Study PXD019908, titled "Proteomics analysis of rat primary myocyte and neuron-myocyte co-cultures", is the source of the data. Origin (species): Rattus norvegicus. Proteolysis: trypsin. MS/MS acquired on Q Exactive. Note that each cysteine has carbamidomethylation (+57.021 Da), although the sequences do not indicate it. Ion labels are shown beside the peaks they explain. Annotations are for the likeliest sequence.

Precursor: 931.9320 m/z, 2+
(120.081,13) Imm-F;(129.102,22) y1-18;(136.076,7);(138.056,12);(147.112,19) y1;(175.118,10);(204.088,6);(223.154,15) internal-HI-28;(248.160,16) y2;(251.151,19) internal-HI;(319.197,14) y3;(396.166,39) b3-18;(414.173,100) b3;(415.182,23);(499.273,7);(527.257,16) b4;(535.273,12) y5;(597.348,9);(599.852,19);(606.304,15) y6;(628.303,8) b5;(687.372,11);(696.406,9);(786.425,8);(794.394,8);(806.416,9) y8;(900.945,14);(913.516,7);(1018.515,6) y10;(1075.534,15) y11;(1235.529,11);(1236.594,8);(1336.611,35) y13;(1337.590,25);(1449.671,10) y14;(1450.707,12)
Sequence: EFHITCGPDSLATDATK (confidence 99%)
Calculated mass: 1861.8516 Da
Share of listed intensity explained: 65%
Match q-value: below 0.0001
Protein match: Presequence protease, mitochondrial (Pitrm1, A0A0G2K6D5)
Organism: Rattus norvegicus
Precursor neutral mass: 1861.849 Da
Stretches of unproven order: E1-H3, P8-D9, S10-L11, T13-D14